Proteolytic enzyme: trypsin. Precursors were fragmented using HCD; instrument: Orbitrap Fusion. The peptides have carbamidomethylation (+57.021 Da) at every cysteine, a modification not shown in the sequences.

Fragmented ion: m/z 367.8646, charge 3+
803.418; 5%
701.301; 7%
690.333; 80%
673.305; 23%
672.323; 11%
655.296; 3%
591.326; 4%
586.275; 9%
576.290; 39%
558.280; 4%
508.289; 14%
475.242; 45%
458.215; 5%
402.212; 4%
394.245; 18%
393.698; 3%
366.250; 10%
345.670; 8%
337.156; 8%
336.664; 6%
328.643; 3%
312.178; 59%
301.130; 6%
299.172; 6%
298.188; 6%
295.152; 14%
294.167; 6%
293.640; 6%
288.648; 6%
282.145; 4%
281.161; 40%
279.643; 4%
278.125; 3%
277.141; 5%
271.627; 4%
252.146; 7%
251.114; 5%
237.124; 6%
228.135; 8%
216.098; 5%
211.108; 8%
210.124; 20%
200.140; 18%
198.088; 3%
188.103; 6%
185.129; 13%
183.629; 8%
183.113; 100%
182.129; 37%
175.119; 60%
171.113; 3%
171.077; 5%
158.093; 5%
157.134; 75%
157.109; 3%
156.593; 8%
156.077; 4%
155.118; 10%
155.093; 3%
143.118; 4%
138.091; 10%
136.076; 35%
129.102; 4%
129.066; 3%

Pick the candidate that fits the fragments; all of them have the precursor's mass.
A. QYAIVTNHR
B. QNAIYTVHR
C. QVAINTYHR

Candidate C.

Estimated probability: 99%
What each peak is: [(175.119, "y1"), (312.178, "y2"), (156.593, "y2++"), (475.242, "y3"), (576.290, "y4"), (288.648, "y4++"), (690.333, "y5"), (345.670, "y5++"), (803.418, "y6"), (402.212, "y6++"), (228.135, "b2"), (299.172, "b3"), (157.109, "y1-H2O"), (158.093, "y1-NH3"), (294.167, "y2-H2O"), (295.152, "y2-NH3"), (458.215, "y3-NH3"), (558.280, "y4-H2O"), (279.643, "y4-H2O++"), (672.323, "y5-H2O"), (673.305, "y5-NH3"), (336.664, "y5-H2O++"), (337.156, "y5-NH3++"), (393.698, "y6-NH3++"), (210.124, "b2-H2O"), (211.108, "b2-NH3"), (281.161, "b3-H2O"), (282.145, "b3-NH3"), (394.245, "b4-H2O"), (508.289, "b5-H2O"), (200.140, "a2"), (143.118, "internal VA-CO"), (157.134, "internal AI-CO"), (171.113, "internal VA"), (185.129, "internal AI"), (188.103, "internal NT-CO"), (198.088, "internal NT-H2O"), (216.098, "internal NT"), (301.130, "internal YH"), (136.076, "Imm-Y")]